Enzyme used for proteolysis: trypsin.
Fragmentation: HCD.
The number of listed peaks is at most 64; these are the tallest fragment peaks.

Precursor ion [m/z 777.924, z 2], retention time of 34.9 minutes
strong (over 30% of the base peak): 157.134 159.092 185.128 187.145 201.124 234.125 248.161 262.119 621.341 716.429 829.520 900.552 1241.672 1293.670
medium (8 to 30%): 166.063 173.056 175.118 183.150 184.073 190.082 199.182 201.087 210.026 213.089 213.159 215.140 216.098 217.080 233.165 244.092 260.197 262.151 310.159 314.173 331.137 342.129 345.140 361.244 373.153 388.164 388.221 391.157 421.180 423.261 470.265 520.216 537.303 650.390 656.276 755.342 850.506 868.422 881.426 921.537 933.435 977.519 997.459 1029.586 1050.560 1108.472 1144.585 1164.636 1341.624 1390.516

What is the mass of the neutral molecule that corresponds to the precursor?
M = (m/z − 1.00728) × 2 = 1553.833 Da.

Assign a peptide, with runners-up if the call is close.
IAEPDEALNQLLTK
Probability: 0.99

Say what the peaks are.
mz,ion
157.134,a2
185.128,b2
248.161,y2
314.173,b3
342.129,EPD internal
361.244,y3
621.341,y11^2
716.429,y6
829.520,y7
900.552,y8
1029.586,y9
1241.672,y11